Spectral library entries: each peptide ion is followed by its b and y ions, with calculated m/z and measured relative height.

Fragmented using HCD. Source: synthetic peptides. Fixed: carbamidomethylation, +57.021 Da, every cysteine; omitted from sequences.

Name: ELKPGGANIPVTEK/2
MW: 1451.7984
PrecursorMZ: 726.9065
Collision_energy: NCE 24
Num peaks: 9
243.134 34 b2
371.229 103 b3
377.203 69 y3
541.796 103 y11++
573.324 172 y5
605.843 310 y12++
662.385 103 y13++
880.489 69 b9
1082.584 999 y11

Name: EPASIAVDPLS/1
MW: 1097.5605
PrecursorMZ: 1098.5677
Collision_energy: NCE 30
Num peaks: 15
219.134 75 y2
227.103 57 b2
298.140 132 b3
316.187 961 y3
385.172 339 b4
431.214 377 y4
498.256 415 b5
530.282 19 y5
569.293 999 b6
601.319 75 y6
668.361 377 b7
714.403 57 y7
783.388 528 b8
969.525 19 y10
993.525 57 b10

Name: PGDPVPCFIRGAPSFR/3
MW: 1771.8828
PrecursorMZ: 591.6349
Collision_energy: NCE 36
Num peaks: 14
155.081 100 b2
175.119 120 y1
270.108 300 b3
322.187 10 y2
367.161 50 b4
506.272 40 y4
525.796 20 y9++
605.811 10 y10++
634.331 60 y6
654.338 500 y11++
703.872 80 y12++
752.398 999 y13++
809.912 40 y14++
838.422 90 y15++

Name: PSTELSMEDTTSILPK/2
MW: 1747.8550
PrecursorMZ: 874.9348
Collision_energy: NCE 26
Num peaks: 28
147.113 70 y1
185.092 120 b2
244.166 999 y2
286.140 90 b3
357.250 390 y3
415.182 480 b4
470.334 50 y4
528.266 410 b5
557.366 80 y5
615.298 170 b6
658.413 60 y6
667.847 20 y12++
746.339 90 b7
759.461 120 y7
782.892 40 y14++
990.408 100 b9
1003.531 380 y9
1091.456 40 b10
1134.571 380 y10
1192.504 20 b11
1221.603 979 y11
1279.536 50 b12
1334.687 310 y12
1392.620 50 b13
1463.730 110 y13
1505.704 100 b14
1564.777 80 y14
1651.809 50 y15

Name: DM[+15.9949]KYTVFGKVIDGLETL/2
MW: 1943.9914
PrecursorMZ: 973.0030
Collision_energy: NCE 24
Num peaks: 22
233.150 200 y2
263.070 200 b2
362.192 100 y3
391.165 100 b3
532.298 100 y5
554.228 200 b4
647.325 100 y6
655.276 100 b5
707.358 100 b12++
754.344 300 b6
760.409 100 y7
792.411 400 b14++
841.972 100 y15++
856.932 999 b15++
901.412 300 b7
907.456 899 b16++
915.490 599 y16++
1044.594 200 y10
1185.597 200 b10
1191.662 300 y11
1298.681 200 b11
1413.708 100 b12

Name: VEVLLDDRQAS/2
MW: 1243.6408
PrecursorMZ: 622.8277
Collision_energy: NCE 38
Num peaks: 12
106.050 20 y1
229.118 999 b2
305.146 10 y3
328.187 250 b3
441.271 30 b4
461.247 180 y4
576.274 380 y5
691.301 300 y6
804.385 390 y7
917.469 340 y8
1016.537 250 y9
1145.580 50 y10

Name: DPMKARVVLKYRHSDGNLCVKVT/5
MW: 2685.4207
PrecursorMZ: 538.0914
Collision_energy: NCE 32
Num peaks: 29
110.071 50 H immonium
120.066 430 y1
213.087 100 b2
219.134 70 y2
223.652 30 y4++
303.668 90 y5++
344.127 20 b3
347.229 310 y3
350.184 30 b6++
360.210 80 y6++
399.718 20 b7++
446.297 400 y4
449.252 50 b8++
472.222 20 b4
532.305 30 b13+++
561.315 60 b14+++
569.842 30 b10++
597.317 10 y15+++
599.658 80 b15+++
606.328 360 y5
618.665 779 b16+++
656.679 999 b17+++
694.374 190 b18+++
719.412 30 y6
747.717 30 b19+++
780.740 10 b20+++
927.494 60 b16++
984.515 90 b17++
1041.057 10 b18++

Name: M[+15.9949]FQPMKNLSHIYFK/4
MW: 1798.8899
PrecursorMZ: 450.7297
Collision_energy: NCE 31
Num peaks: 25
147.113 755 y1
285.668 89 y4++
294.181 621 y2
295.111 89 b2
354.197 266 y5++
397.713 244 y6++
423.170 111 b3
427.566 155 y10+++
454.255 200 y7++
457.245 999 y3
459.916 888 y11+++
511.277 333 y8++
547.262 133 b9++
570.329 666 y4
575.324 422 y9++
615.792 67 b10++
640.845 266 y10++
672.334 67 b11++
689.371 400 y11++
707.388 244 y5
794.420 311 y6
907.504 111 y7
1021.547 178 y8
1093.517 89 b9
1149.641 67 y9

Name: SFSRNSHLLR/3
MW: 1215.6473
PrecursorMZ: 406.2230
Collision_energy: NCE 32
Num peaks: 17
175.119 519 y1
235.108 60 b2
269.677 110 y4++
288.203 300 y2
313.193 30 y5++
370.214 20 y6++
401.287 589 y3
408.691 50 b7++
448.265 30 y7++
491.781 999 y8++
538.346 140 y4
565.315 370 y9++
592.284 100 b5
625.378 60 y5
679.316 110 b6
739.421 80 y6
816.375 40 b7

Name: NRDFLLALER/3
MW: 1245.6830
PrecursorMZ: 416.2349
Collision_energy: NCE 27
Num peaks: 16
175.119 130 y1
209.126 20 y3++
244.645 30 y4++
271.151 10 b2
301.187 30 y5++
304.162 160 y2
323.669 20 b5++
386.178 100 b3
415.730 10 b7++
417.246 430 y3
488.283 999 y4
533.247 609 b4
601.367 470 y5
646.331 849 b5
759.415 160 b6
830.452 40 b7

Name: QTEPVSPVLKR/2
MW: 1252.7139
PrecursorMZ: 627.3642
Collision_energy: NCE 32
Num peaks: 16
175.119 130 y1
230.114 210 b2
303.214 40 y2
306.713 20 y5++
350.229 70 y6++
359.156 90 b3
416.298 40 y3
448.290 330 y8++
512.811 30 y9++
515.366 30 y4
612.419 330 y5
699.451 470 y6
798.520 110 y7
895.572 999 y8
1024.615 260 y9
1125.663 30 y10

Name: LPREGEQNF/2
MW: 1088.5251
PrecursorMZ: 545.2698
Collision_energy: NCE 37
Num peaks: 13
166.086 519 y1
211.144 40 b2
280.129 150 y2
341.680 70 b6++
367.245 90 b3
405.709 70 b7++
496.288 50 b4
553.309 90 b5
682.352 999 b6
810.410 649 b7
879.396 130 y7
924.453 300 b8
976.448 300 y8

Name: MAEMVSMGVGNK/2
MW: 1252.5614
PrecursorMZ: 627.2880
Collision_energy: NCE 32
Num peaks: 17
147.113 100 y1
203.085 769 b2
261.156 100 y2
318.177 380 y3
332.127 999 b3
396.208 20 y8++
417.246 110 y4
463.168 140 b4
474.267 390 y5
562.236 20 b5
605.308 240 y6
649.268 10 b6
692.340 989 y7
791.408 529 y8
922.448 390 y9
1051.491 330 y10
1122.528 180 y11